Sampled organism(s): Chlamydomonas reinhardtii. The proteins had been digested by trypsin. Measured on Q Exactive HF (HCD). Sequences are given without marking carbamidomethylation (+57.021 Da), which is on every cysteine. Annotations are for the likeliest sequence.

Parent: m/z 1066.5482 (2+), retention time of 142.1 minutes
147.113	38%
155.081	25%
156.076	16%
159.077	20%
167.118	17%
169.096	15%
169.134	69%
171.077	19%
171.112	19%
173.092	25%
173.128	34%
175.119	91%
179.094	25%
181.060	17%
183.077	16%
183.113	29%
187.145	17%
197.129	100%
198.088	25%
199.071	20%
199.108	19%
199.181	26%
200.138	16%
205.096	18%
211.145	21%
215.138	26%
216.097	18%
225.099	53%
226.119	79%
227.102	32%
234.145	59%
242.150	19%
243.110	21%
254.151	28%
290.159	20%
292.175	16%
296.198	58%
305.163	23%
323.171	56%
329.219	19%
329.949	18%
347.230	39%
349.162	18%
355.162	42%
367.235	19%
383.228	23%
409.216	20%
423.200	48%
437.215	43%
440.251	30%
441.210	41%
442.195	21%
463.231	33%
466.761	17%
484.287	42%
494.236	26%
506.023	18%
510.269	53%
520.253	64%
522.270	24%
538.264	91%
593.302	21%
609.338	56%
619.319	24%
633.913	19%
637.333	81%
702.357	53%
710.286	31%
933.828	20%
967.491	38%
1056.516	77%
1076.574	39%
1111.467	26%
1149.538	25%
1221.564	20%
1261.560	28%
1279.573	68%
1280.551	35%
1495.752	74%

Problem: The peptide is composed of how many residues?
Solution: Residue count: 19.

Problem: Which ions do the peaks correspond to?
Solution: y1 +K at 147.113, y3 +SL at 347.230, y4 +H at 484.287, y6 +SM at 702.357, y9 +PEQ at 1056.516, y13 at 1495.752, b3 +PPQ at 323.171, b4 +N at 437.215, b5 +T at 538.264, b6 +V at 637.333, b10 at 1076.574, y3-H2O at 329.219, b3-H2O at 305.163, b5-H2O at 520.253, b6-H2O at 619.319, a2 at 167.118, a4 at 409.216, a5 at 510.269, a6 at 609.338, int. QPE at 355.162, int. PTLQ at 440.251, int. PQNT at 441.210, int. PEQS at 442.195

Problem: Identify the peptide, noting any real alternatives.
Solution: PPQNTVPTLQPEQSMHSLK, confident, 99%

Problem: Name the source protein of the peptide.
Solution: Dynein beta chain, flagellar outer arm (ODA4, Q39565), residues 175 to 193; number of other genes with the same peptide: 1.

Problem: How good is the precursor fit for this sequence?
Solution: By calculation the m/z is 1066.5439, which means an error of +4.1 ppm.

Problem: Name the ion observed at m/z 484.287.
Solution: m/z 484.287 represents y4, namely the last 4 residues (HSLK), charge 1+.